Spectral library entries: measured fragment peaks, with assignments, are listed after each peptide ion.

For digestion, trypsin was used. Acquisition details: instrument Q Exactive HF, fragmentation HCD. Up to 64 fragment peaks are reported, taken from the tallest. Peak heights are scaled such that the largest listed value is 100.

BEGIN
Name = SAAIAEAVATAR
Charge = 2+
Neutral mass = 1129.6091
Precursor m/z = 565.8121
788.426 (100) y(8)
230.113 (68) b(3)
717.389 (41) y(7)
159.076 (39) b(2)
588.346 (34) y(6)
175.119 (34) y(1)
129.102 (24)
517.310 (24) y(5)
901.511 (21) y(9)
157.133 (21) internal AI-CO
131.081 (18) a(2)
136.076 (17)
418.241 (15) y(4)
185.092 (15)
120.081 (14)
147.113 (13)
130.086 (13)
240.086 (11)
185.165 (10)
972.555 (10) y(10)
185.129 (10) internal AI
343.199 (10) b(4)
304.161 (9)
315.202 (9) a(4)
446.272 (9)
614.332 (9)
226.082 (8)
631.358 (8)
450.244 (7)
942.399 (7)
583.359 (7)
288.203 (7)
301.151 (7)
799.274 (7)
246.156 (6) y(2)
158.092 (6) y(1)-NH3
347.203 (6) y(3)
212.103 (6) b(3)-H2O
213.159 (6)
338.183 (6)
193.098 (6)
804.381 (6)
201.123 (6)
613.330 (5)
298.140 (5)
556.310 (5)
201.087 (5) internal AE
161.092 (4)
189.087 (4)
226.119 (4)
197.129 (4)
325.188 (4) b(4)-H2O
229.130 (4) y(2)-NH3
686.198 (4)
911.491 (4)
218.151 (4)
548.284 (4)
143.118 (4)
157.097 (4)
180.102 (4)
326.135 (4)
354.131 (4)
547.266 (4)
270.181 (4)
END
Estimated probability: 0.99

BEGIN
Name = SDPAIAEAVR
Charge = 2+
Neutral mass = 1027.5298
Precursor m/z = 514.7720
175.119 (100) y(1)
658.389 (80) y(6)
136.076 (75)
545.305 (73) y(5)
169.097 (71)
129.102 (70)
413.742 (52) y(8)++
209.104 (50)
729.426 (49) y(7)
143.118 (48)
147.113 (47)
611.364 (47)
411.246 (44)
141.102 (42)
130.086 (37)
826.478 (37) y(8)
288.202 (32)
155.081 (31)
529.314 (27)
120.081 (26)
185.092 (26)
266.125 (25)
354.711 (25)
474.268 (23) y(4)
708.421 (22)
387.186 (22)
643.413 (22)
284.123 (22) internal DPA
505.294 (21)
524.330 (20)
239.101 (19)
171.114 (19)
157.061 (19)
173.092 (18)
312.177 (18)
127.087 (18)
859.510 (17)
313.188 (17)
158.093 (16) y(1)-NH3
765.433 (16)
157.097 (15)
299.098 (15)
383.217 (15)
430.253 (15)
852.469 (15)
187.072 (14)
282.181 (14) internal PAI
256.129 (14)
192.077 (13)
203.067 (13) b(2)
257.124 (13)
385.199 (13)
145.097 (13)
260.197 (13)
215.291 (13)
279.098 (13)
201.124 (13)
183.077 (13)
496.233 (12)
543.324 (12)
200.103 (12)
461.193 (12)
157.133 (12)
458.229 (11)
END
Estimated probability: 0.99

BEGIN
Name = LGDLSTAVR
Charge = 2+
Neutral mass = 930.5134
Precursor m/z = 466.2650
818.437 (100) y(8)
533.305 (98) y(5)
120.081 (81)
286.140 (76) b(3)
517.295 (70)
516.293 (70)
129.102 (66)
175.119 (58) y(1)
646.387 (57) y(6)
761.412 (50) y(7)
147.113 (50)
446.272 (38) y(4)
171.113 (37) b(2)
130.087 (36)
143.118 (28) a(2)
201.123 (27) internal LS
136.076 (25)
260.197 (22)
361.244 (22)
187.145 (17)
255.145 (15)
461.318 (15)
173.128 (15) internal LS-CO
173.091 (15) internal TA
183.113 (14) internal LS-H2O
460.314 (14)
215.139 (14)
130.050 (14)
249.124 (13)
800.416 (13)
214.750 (13)
544.280 (13)
630.334 (13)
274.187 (12) y(2)
533.388 (12)
673.395 (12)
654.348 (12)
214.770 (12)
617.321 (12)
244.094 (12)
159.076 (12)
608.384 (11)
257.161 (11) y(2)-NH3
158.093 (11) y(1)-NH3
258.145 (11) a(3)
396.171 (11)
216.100 (11)
529.293 (10)
272.172 (10)
214.154 (9)
171.077 (9)
301.626 (9)
201.088 (9)
620.358 (9)
214.608 (9)
616.398 (8)
345.227 (8) y(3)
327.679 (8)
500.263 (8)
254.151 (8)
315.132 (8)
414.176 (8)
203.066 (8)
247.144 (8)
END
Estimated probability: 0.99

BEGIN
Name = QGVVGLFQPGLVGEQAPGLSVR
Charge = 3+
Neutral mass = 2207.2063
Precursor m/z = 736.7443
628.378 (100) y(6)
1013.539 (76) y(10)
699.416 (36) y(7)
829.456 (28) b(8)
827.475 (25) y(8)
120.081 (24) imm(F)
155.081 (22) internal PG
268.165 (21) internal PGL
175.119 (20) y(1)
1112.610 (20) y(11)
285.155 (19) b(3)
983.533 (18) b(10)
314.692 (18) y(6)++
424.214 (16) b(5)-NH3
690.389 (15) y(14)++
1379.780 (13) y(14)
956.516 (13) y(9)
554.329 (12) b(6)
240.171 (12)
537.306 (11) b(6)-NH3
811.444 (10) b(8)-H2O
681.356 (10)
531.328 (10) y(5)
845.450 (10)
276.134 (10) internal FQ
690.882 (10)
1380.766 (10)
136.076 (10)
129.102 (10)
315.130 (8) internal GEQ
1097.601 (8)
351.201 (8)
361.219 (8) y(3)
1096.620 (8) b(11)
147.113 (7)
367.237 (7) internal PGLV
201.124 (7) internal LS
187.071 (7) internal GE
519.293 (7)
339.240 (7)
368.098 (7)
240.098 (7)
553.301 (6) internal PGLVGE
684.382 (6)
186.088 (6) b(2)
159.092 (6)
199.181 (5)
143.118 (5)
683.380 (5) b(7)-H2O
778.339 (5)
810.450 (5) y(8)-NH3
288.203 (5)
611.354 (5) y(6)-NH3
877.405 (5)
185.165 (5)
996.511 (5) y(10)-NH3
394.140 (5)
752.396 (5)
1282.695 (5)
545.311 (5)
526.334 (5) a(6)
353.219 (5)
966.510 (4) b(10)-NH3
824.447 (4)
END
Estimated probability: 0.99

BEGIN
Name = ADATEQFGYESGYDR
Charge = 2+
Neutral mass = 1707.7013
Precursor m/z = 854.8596
946.389 (100) y(8)
1093.458 (72) y(9)
175.119 (41) y(1)
120.081 (40) imm(F)
597.262 (35) y(5)
1221.522 (35) y(10)
791.345 (32)
129.102 (29)
726.307 (28) y(6)
147.113 (23)
1222.509 (23)
258.109 (22) b(3)
1350.549 (20) y(11)
187.071 (20) b(2)
359.155 (20) b(4)
341.145 (20) b(4)-H2O
889.369 (19) y(7)
584.377 (19)
231.061 (18)
1204.492 (17) y(10)-NH3
470.188 (15) b(5)-H2O
395.229 (15)
272.124 (14)
130.086 (14)
248.162 (14)
136.076 (13) imm(Y)
143.118 (13)
539.284 (13)
1314.667 (12)
637.303 (12)
411.236 (12)
289.066 (11)
510.230 (11) y(4)
270.109 (11) internal DAT-H2O
219.149 (11)
793.268 (10)
838.461 (10)
127.050 (10)
1215.607 (10)
1286.674 (10)
212.103 (9)
330.131 (9)
399.152 (9)
1462.742 (9)
765.362 (9)
231.097 (8) internal TE
823.375 (8)
837.335 (8)
213.088 (8) internal TE-H2O
452.182 (8)
318.119 (8)
846.444 (8)
187.108 (8)
488.208 (8)
1451.617 (8) y(12)
290.146 (7) y(2)
244.166 (7)
494.299 (7)
240.097 (7) b(3)-H2O
173.092 (7) internal AT
288.120 (7) internal DAT
201.124 (7)
1272.659 (7)
616.262 (7) b(6)
END
Estimated probability: 0.99